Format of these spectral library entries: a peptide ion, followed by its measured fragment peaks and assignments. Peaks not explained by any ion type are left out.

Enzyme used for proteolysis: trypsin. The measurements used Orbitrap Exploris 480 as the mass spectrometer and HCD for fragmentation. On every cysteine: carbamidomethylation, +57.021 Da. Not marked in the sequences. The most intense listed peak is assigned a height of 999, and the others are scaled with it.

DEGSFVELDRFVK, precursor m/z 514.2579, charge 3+
120.080 ... 558 imm F
129.101 ... 199 y_1-H2O
130.085 ... 65 y_1-NH3
147.111 ... 113 y_1
197.127 ... 154 y_3^2
217.080 ... 221 a_2
229.153 ... 999 y_2-NH3
245.073 ... 99 b_2
503.286 ... 42 y_8^2
648.844 ... 41 y_11^2
777.455 ... 47 y_6
906.495 ... 90 y_7
1005.559 ... 42 y_8
Conf.: very high, 99%

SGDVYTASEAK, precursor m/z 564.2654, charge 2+
129.102 ... 999 y_1-H2O
130.086 ... 246 y_1-NH3
136.075 ... 490 imm Y
145.060 ... 271 b_2
147.112 ... 483 y_1
201.123 ... 107 y_2-NH3
218.149 ... 182 y_2
260.087 ... 861 b_3
272.124 ... 126 GDV internal
434.224 ... 126 y_4
505.263 ... 127 y_5
606.308 ... 301 y_6
769.372 ... 477 y_7
Conf.: very high, 99%

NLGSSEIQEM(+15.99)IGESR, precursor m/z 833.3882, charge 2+
175.117 ... 310 y_1
200.138 ... 999 a_2
228.133 ... 599 b_2
262.149 ... 200 y_2
285.154 ... 180 b_3
300.151 ... 95 IGE internal
372.182 ... 81 b_4
448.212 ... 363 y_4
561.288 ... 138 y_5
588.253 ... 84 b_6
708.328 ... 152 y_6
773.370 ... 168 y_7-CH4SO
837.374 ... 221 y_7
901.430 ... 315 y_8-CH4SO
965.426 ... 362 y_8
1014.506 ... 187 y_9-CH4SO
1078.513 ... 229 y_9
1143.551 ... 124 y_10-CH4SO
1207.537 ... 123 y_10
1230.592 ... 182 y_11-CH4SO
1294.573 ... 164 y_11
1317.612 ... 137 y_12-CH4SO
1374.634 ... 429 y_13-CH4SO
1381.594 ... 139 y_12
1438.636 ... 326 y_13
Conf.: very high, 99%